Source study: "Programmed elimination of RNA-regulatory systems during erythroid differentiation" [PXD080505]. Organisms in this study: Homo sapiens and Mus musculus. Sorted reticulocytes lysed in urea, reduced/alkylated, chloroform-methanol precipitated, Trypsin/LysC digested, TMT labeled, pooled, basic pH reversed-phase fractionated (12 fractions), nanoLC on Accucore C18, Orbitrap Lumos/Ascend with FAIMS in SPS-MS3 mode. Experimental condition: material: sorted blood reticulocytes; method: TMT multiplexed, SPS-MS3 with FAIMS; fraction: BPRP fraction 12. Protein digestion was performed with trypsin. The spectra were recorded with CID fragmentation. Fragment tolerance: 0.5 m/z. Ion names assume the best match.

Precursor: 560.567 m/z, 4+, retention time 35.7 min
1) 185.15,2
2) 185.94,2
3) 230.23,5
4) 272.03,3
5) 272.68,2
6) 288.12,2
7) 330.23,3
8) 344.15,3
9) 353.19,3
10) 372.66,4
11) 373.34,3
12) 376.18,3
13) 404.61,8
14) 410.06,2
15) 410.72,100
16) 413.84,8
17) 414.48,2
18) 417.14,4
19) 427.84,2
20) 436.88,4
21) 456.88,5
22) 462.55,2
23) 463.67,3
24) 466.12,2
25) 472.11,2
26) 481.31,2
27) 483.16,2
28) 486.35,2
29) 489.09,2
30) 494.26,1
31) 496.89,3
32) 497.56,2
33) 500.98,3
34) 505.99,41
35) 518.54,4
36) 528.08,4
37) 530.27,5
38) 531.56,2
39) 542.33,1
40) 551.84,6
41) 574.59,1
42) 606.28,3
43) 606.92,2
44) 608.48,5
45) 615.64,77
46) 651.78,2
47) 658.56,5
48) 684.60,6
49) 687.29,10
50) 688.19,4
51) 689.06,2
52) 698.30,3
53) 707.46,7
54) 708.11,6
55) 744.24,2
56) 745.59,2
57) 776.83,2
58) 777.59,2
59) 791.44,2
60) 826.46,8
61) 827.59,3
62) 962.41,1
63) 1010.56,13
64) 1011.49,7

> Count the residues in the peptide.
17 residues in total.

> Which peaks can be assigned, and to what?
288.12 [y2 +LR], 417.14 [y3 +E], 530.27 [y4 +L], 826.46 [y7 +PAQ], 413.84 [y7^2], 1010.56 [y9 +PS], 505.99 [y9^2], 684.60 [y10^2 +K(tmt)], 687.29 [b5], 615.64 [b8^2 +GQK(tmt)], 707.46 [b10^2 +PS], 791.44 [b12^2 +PA], 688.19 [b5 M+1], 827.59 [y7 M+1], 1011.49 [y9 M+1]

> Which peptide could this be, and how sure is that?
(tmt)-AEAGEGQK(tmt)PSPAQLELR, near certain, 99%

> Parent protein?
Pyridoxal kinase (Pdxk, Q8K183, Mus musculus), residues 276 to 292.